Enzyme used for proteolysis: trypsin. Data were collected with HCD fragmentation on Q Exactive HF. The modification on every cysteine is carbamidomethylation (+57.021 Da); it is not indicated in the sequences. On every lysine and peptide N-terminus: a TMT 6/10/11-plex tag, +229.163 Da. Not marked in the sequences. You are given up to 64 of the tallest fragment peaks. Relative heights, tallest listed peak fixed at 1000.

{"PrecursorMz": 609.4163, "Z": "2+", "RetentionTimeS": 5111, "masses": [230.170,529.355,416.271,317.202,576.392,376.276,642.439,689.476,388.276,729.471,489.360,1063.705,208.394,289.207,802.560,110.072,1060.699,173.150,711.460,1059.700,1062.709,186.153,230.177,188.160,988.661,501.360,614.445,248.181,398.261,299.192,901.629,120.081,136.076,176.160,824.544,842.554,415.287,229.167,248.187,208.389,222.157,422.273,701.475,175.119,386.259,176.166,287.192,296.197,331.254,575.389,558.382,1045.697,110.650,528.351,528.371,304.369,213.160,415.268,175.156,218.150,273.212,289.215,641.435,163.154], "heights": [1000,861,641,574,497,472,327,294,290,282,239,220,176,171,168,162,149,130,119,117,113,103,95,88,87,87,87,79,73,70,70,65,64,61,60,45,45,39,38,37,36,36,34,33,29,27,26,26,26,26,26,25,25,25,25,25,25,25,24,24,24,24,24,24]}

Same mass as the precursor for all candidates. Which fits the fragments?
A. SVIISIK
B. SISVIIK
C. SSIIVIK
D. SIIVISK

A, peptide SVIISIK.

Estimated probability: 0.85
Competing matches: SVLISLK (confidence 0.15)
Ion assignments under the best match: 213.160 internal-VI; 230.170 cleaved tag; 289.207 a1; 317.202 b1; 376.276 y1; 388.276 a2; 398.261 b2-H2O; 416.271 b2; 489.360 y2; 501.360 a3; 529.355 b3; 558.382 y3-H2O; 576.392 y3; 614.445 a4; 642.439 b4; 689.476 y4; 701.475 a5; 711.460 b5-H2O; 729.471 b5; 802.560 y5; 824.544 b6-H2O; 842.554 b6; 901.629 y6